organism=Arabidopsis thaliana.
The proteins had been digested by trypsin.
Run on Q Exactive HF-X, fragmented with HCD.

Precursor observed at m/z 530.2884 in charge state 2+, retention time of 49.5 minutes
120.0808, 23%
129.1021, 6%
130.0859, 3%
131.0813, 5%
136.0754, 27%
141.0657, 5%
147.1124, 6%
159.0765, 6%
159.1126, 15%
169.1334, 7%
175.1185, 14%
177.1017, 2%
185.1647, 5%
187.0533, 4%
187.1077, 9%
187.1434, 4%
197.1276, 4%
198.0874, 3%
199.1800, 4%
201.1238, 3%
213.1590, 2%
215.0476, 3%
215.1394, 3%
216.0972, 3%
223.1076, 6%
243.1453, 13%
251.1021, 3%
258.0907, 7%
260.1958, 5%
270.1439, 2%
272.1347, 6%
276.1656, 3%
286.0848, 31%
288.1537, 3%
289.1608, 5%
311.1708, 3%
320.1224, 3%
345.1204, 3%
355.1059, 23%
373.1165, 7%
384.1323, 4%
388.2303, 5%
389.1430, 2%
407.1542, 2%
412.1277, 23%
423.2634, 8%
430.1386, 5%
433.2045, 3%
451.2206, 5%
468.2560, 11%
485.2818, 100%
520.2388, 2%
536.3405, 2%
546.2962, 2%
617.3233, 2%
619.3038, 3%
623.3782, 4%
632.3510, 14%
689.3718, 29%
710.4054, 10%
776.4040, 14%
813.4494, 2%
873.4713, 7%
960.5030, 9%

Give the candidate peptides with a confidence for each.
VSYSSIYLK 99%

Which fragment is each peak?
m/z 129.1021: y1-H2O
m/z 130.0859: y1-NH3
m/z 136.0754: imm Y
m/z 147.1124: y1
m/z 159.1126: a2
m/z 187.1077: b2
m/z 260.1958: y2
m/z 423.2634: y3
m/z 536.3405: y4
m/z 619.3038: b6-H2O
m/z 623.3782: y5
m/z 710.4054: y6
m/z 873.4713: y7
m/z 960.5030: y8

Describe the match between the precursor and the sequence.
Calc. m/z 530.2897, error -2.4 ppm.